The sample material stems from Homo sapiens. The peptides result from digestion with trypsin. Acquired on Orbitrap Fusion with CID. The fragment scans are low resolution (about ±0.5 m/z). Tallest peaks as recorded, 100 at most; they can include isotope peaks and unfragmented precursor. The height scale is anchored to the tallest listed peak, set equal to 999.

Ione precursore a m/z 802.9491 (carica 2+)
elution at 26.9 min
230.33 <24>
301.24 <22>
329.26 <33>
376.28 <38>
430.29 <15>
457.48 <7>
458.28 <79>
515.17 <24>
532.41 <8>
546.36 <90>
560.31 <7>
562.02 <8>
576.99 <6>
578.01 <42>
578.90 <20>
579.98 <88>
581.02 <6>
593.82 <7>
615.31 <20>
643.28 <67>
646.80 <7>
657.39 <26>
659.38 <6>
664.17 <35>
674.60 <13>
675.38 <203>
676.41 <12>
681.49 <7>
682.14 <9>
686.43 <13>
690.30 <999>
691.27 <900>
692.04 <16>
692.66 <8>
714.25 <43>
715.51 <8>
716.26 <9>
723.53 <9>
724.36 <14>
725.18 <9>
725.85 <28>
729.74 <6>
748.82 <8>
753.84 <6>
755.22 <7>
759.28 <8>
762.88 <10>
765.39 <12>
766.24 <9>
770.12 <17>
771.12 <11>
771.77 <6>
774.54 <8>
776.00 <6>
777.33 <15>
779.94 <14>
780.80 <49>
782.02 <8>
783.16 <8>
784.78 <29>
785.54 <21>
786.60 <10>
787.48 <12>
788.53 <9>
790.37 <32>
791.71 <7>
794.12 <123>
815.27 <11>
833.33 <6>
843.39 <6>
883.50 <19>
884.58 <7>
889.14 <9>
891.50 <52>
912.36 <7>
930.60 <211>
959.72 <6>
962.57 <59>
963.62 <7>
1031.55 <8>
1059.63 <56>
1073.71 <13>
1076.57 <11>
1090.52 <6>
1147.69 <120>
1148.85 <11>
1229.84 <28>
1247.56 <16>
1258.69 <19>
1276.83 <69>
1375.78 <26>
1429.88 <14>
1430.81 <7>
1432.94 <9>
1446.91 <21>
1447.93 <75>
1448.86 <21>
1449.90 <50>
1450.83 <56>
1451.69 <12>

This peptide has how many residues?
10 residues long.

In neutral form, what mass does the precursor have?
Using (m/z − 1.00728) × 2, the mass is 1603.884 Da.

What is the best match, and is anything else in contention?
(tmt)-VEGQATDEK(ac)K(tmt), firm, 99%

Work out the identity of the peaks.
301.24 -> a1 | 329.26 -> b1 | 376.28 -> y1 | 458.28 -> b2 | 515.17 -> b3 | 546.36 -> y2 | 643.28 -> b4 | 657.39 -> y3-H2O | 675.38 -> y3 | 676.41 -> y3 iso1 | 714.25 -> b5 | 790.37 -> y4 | 794.12 -> precursor-H2O²⁺ | 891.50 -> y5 | 930.60 -> b7 | 962.57 -> y6 | 963.62 -> y6 iso1 | 1059.63 -> b8 | 1147.69 -> y8 | 1148.85 -> y8 iso1 | 1229.84 -> b9 | 1276.83 -> y9

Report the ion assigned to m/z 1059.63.
At m/z 1059.63: b8, corresponding to the first 8 residues (VEGQATDE), charge 1+.

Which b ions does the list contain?
b1, b2, b3, b4, b5, b7, b8 and b9.